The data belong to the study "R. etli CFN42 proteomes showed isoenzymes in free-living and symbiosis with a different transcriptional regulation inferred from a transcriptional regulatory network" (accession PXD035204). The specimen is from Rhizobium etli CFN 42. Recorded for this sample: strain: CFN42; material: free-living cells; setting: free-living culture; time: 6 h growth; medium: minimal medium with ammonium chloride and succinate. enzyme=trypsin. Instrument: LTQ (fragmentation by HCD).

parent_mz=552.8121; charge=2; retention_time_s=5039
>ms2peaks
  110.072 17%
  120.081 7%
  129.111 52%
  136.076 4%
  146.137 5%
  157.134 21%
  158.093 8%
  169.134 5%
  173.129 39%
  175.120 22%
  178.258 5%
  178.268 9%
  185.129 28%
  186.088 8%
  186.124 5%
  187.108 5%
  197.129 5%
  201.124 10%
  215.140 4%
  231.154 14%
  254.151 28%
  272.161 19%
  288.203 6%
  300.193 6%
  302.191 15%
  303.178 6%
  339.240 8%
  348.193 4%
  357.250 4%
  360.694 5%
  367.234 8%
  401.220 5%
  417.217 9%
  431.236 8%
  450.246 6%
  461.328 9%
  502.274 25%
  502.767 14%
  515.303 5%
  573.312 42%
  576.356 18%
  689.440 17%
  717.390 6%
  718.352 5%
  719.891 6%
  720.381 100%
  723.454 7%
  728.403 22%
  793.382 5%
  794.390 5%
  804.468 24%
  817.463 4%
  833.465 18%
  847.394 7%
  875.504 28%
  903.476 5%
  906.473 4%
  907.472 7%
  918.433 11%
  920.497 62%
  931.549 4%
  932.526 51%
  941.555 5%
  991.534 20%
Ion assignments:
175.120 → y1 +R
303.178 → y2 +Q
431.236 → y3 +Q
502.274 → y4 +A
573.312 → y5 +A
720.381 → y6 +F
360.694 → y6++
833.465 → y7 +I
920.497 → y8 +S
991.534 → y9 +A
185.129 → b2 +IA
272.161 → b3 +S
158.093 → y1-NH3
903.476 → y8-NH3
254.151 → b3-H2O
367.234 → b4-H2O
157.134 → a2
173.129 → internal-SI-CO
201.124 → internal-SI
348.193 → internal-SIF
120.081 → imm F
Proposed peptides: {"IASIFAAQQR": "99%"}
Modifications: none | Formula: C49H81N15O14 | Mass error: +0.8 ppm | Bond coverage: 9 of 9 | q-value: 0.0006 | From protein: Hypothetical conserved protein (RHE_CH02955, Q2K614) | Residues: 35-44